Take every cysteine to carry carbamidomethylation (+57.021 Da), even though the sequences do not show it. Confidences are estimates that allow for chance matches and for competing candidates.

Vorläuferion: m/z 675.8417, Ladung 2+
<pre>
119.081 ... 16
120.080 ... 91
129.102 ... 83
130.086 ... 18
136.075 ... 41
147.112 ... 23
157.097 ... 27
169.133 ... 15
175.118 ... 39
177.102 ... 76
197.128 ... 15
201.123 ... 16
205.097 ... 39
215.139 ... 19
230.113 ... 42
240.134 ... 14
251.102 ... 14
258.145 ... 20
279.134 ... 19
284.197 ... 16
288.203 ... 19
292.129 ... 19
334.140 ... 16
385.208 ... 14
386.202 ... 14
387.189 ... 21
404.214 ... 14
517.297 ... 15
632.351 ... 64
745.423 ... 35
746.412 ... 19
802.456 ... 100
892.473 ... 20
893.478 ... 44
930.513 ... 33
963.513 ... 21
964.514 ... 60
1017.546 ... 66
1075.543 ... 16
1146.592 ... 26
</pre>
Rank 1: GFESQGLGTWIR - 99%
Elemental formula: C61H91N17O18 | Calculated monoisotopic mass: 1349.6728 Da | Error: -2.9 ppm | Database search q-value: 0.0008 | Neutral mass: 1349.669 Da | Stretches of unproven order: G1-F2, G6-L7, G8-W10
Identified fragments: 120.080 is imm. F, 175.118 is y1+, 177.102 is a2+, 205.097 is b2+, 288.203 is y2+, 334.140 is b3+, 386.202 is internal SQGL, 632.351 is y5+, 802.456 is y7+, 930.513 is y8+, 1017.546 is y9+, 1146.592 is y10+

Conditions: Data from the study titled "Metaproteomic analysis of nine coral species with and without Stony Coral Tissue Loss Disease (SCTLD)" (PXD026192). Enzyme used for proteolysis: trypsin. Analysis was carried out on Orbitrap Fusion Lumos.